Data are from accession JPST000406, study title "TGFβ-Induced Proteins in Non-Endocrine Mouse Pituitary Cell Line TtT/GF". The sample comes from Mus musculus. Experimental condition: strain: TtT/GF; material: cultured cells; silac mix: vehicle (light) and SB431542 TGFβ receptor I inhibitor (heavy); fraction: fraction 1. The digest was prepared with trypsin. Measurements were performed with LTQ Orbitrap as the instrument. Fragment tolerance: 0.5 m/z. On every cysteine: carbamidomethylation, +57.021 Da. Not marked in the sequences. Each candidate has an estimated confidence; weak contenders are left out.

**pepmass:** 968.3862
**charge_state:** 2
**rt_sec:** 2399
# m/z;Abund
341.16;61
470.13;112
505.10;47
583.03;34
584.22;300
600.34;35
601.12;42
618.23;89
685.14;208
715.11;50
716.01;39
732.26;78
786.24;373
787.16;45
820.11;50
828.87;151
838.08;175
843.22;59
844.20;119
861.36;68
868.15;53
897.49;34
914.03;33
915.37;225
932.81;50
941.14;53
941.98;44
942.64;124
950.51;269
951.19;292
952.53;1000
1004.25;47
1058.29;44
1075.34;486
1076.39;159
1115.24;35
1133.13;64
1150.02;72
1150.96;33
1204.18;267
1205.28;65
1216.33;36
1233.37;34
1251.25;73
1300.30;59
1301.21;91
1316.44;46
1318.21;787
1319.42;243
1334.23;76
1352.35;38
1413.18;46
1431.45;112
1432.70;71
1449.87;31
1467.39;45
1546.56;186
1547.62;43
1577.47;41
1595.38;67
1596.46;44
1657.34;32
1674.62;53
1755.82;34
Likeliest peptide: TCQDINECETTNECR[Label:13C(6)] (99%)
Chemical formula: C65[13C]6H116N24O33S3; Precursor mass error: +4.0 ppm; Share of listed intensity explained: 62%; Bonds covered: 12 of 14; Taxon: Mus musculus; Residues whose order the peaks leave open: T1-C2, C14-R15
Peak annotations: 341.16 y2+ | 470.13 y3+ | 584.22 y4+ | 685.14 y5+ | 786.24 y6+ | 915.37 y7+ | 1075.34 y8+ | 1204.18 y9+ | 1318.21 y10+ | 1431.45 y11+ | 1546.56 y12+ | 1674.62 y13+ | 838.08 y13++ | 505.10 b4+ | 618.23 b5+ | 732.26 b6+ | 861.36 b7+ | 1251.25 b10+ | 1352.35 b11+ | 1595.38 b13+ | 1058.29 y8-NH3+ | 1300.30 y10-H2O+ | 828.87 y13-H2O++ | 600.34 b5-H2O+ | 601.12 b5-NH3+ | 715.11 b6-NH3+ | 843.22 b7-H2O+ | 844.20 b7-NH3+ | 1004.25 b8-NH3+ | 1233.37 b10-H2O+ | 1577.47 b13-H2O+ | 787.16 y6+ isotope | 1076.39 y8+ isotope | 1205.28 y9+ isotope | 1547.62 y12+ isotope | 1596.46 b13+ isotope